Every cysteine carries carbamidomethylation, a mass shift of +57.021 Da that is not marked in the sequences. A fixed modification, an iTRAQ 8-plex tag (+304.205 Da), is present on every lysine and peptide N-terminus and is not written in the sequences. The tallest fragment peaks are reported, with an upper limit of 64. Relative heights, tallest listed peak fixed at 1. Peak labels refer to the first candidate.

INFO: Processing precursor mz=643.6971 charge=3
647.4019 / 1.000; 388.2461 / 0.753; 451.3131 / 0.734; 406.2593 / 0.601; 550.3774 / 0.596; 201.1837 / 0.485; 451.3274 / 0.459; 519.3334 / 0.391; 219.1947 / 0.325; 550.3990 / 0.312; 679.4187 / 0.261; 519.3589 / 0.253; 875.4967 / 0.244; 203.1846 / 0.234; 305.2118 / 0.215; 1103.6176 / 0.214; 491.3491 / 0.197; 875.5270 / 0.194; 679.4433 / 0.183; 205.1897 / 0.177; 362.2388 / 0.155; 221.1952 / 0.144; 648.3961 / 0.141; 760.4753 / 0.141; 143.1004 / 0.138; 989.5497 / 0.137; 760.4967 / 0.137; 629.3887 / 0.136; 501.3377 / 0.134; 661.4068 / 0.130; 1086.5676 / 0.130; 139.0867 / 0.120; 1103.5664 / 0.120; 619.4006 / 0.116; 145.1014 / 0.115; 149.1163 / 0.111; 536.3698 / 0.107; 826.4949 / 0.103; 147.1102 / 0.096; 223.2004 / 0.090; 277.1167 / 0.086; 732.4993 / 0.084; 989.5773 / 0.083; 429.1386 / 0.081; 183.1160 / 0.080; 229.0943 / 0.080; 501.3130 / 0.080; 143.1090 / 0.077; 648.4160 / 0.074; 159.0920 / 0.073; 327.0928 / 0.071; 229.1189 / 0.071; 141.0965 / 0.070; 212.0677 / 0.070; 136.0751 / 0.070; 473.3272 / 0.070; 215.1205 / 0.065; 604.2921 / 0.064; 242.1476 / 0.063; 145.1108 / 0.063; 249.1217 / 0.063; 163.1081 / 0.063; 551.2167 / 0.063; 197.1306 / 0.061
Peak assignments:
| m/z | ion |
|---|---|
| 451.31 | y1 |
| 550.38 | y2 |
| 679.42 | y3 |
| 826.49 | y4 |
| 406.26 | b1 |
| 647.40 | b3 |
| 760.50 | b4 |
| 875.53 | b5 |
| 989.55 | b6 |
| 1103.62 | b7 |
| 661.41 | y3-18 |
| 501.34 | b2-18 |
| 629.39 | b3-18 |
| 1086.57 | b7-17 |
| 491.35 | a2 |
| 619.40 | a3 |
| 305.21 | intact tag |
Sequence: TLQLDNNFEVK - 0.99
Mods: only the fixed ones | Theoretical neutral mass: 1928.0829 Da | Explained intensity: 42% | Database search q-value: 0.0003 | From protein: Pre-mRNA-processing factor 19 (PRPF19, A0ABI8AMM7) | Taxon: Felis catus | Precursor neutral mass: 1928.069 Da | Residues the ladder does not order: L2-Q3

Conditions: This sample is of Felis catus origin. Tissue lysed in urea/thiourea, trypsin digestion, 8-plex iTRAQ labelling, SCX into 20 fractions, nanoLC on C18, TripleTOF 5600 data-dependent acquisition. Experimental condition: time: 7 days post-infection. Protease: trypsin. Instrument: TripleTOF 5600.